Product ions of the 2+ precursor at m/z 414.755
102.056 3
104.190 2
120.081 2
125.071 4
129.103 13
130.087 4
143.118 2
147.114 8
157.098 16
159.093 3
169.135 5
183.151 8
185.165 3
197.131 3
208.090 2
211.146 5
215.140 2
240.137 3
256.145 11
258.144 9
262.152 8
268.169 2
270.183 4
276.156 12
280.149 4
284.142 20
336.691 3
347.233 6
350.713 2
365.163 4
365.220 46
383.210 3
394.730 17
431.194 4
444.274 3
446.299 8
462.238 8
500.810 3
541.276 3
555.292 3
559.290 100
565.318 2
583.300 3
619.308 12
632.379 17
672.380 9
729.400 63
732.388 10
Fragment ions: 147.114 y1 | 347.233 y3 | 446.299 y4 | 632.379 y5 | 365.220 y6^2 | 197.131 b2 | 383.210 b3 | 129.103 y1-H2O | 130.087 y1-NH3 | 215.140 y4-NH3^2 | 169.135 a2 | 159.093 immonium W
Assignment: VPWVSLK, secure, 99%
Molecular formula: C41H65N9O9 | Calculated monoisotopic mass: 827.4905 Da | Bonds covered: 5 of 6 | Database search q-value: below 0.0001 | Taxon: Acididesulfobacillus acetoxydans | Observed mass: 827.495 Da | Order not fixed by the main ion series: S5-L6
Further peaks fit a co-eluting peptide: VGLPWEK, charge 2, m/z 414.74; its peaks: 157.098 b2 | 270.183 b3 | 276.156 y2 | 462.238 y3 | 559.290 y4 | 672.380 y5 | 729.400 y6

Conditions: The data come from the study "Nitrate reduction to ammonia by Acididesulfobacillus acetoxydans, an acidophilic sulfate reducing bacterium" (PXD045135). Origin (species): Acididesulfobacillus acetoxydans. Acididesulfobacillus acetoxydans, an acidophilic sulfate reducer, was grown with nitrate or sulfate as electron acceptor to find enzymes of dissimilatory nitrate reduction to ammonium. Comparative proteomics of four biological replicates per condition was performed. Experimental condition: strain: DSM 29876; material: cells; medium: anoxic basal medium with glycerol and yeast extract; time: mid-exponential phase; treatment: nitrate as electron acceptor (20 mM nitrate). The digesting enzyme was trypsin. Peptides were fragmented with HCD and the spectra were recorded on Orbitrap Exploris 480.